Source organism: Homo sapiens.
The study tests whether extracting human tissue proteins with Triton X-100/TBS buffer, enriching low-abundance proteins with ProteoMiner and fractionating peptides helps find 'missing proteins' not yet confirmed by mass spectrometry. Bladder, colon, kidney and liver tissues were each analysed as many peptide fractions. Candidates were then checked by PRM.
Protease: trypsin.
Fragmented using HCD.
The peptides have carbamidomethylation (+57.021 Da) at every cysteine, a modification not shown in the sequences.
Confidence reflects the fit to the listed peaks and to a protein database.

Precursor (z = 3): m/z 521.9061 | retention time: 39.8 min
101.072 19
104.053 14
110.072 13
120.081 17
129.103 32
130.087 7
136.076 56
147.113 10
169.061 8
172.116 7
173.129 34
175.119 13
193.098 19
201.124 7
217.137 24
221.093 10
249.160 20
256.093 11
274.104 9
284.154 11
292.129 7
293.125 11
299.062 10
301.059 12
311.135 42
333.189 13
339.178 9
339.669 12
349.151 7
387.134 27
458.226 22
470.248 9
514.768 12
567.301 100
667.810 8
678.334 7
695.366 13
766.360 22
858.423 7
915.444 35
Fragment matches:
175.119: y1 +R
333.189: y3 +GT
470.248: y4 +H
567.301: y5 +P
284.154: y5(2+)
695.366: y6 +Q
858.423: y7 +Y
915.444: y8 +G
458.226: y8(2+)
514.768: y9(2+) +I
274.104: b3 +EGS
678.334: y6-17
339.178: y6-18(2+)
339.669: y6-17(2+)
169.061: b2-18
256.093: b3-18
387.134: b4-18
193.098: internal-GY-28
221.093: internal-GY
292.129: internal-YQ
349.151: internal-GYQ
101.072: Imm-Q
104.053: Imm-M
110.072: Imm-H
136.076: Imm-Y
Suggested sequence: EGSMMIGYQPHGTR
Match confidence: 99%
Theoretical neutral mass: 1562.6970 Da | Precursor mass error: -0.3 ppm | Backbone bonds with an ion: 9 of 13 | Protein match: Cysteine sulfinic acid decarboxylase (CSAD, Q9Y600) | Protein positions: 448-461 | Species: Homo sapiens | Precursor neutral mass: 1562.696 Da